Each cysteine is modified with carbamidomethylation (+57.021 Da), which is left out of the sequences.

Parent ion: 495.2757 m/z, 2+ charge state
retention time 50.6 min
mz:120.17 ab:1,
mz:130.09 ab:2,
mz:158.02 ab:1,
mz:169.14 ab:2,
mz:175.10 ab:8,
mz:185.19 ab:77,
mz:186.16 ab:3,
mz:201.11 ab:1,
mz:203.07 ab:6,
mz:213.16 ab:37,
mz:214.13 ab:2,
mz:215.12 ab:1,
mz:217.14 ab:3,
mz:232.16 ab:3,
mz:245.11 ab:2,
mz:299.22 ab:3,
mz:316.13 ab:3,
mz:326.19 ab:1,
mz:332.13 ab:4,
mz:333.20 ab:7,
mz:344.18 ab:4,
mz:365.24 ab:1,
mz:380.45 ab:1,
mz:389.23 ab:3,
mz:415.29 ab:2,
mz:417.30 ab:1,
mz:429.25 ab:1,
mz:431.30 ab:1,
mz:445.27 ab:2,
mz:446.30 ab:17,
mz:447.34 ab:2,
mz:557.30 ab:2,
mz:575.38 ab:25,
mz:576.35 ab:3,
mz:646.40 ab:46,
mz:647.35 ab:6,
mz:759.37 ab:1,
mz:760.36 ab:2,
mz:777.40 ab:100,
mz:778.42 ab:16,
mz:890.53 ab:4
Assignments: [(175.10, "y1+"), (232.16, "y2+"), (333.20, "y3+"), (446.30, "y4+"), (575.38, "y5+"), (646.40, "y6+"), (777.40, "y7+"), (389.23, "y7++"), (890.53, "y8+"), (213.16, "b2+"), (344.18, "b3+"), (415.29, "b4+"), (557.30, "y5-H2O+"), (185.19, "a2+"), (447.34, "y4+ 13C"), (576.35, "y5+ 13C"), (647.35, "y6+ 13C"), (778.42, "y7+ 13C")]
Likeliest peptide: VIMAELTGR
Probability correct: 0.99
Modified residues: none
Formula: C42H76N12O13S
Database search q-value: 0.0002
Stretches of unproven order: none

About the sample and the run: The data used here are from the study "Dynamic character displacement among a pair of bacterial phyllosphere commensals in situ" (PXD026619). The study's record names Rhizobium sp. Leaf68 and Sphingomonas sp. Leaf257. Enzyme: trypsin. Acquired on Orbitrap Fusion with HCD. Fragments were measured at unit resolution, so match them within 0.5 m/z.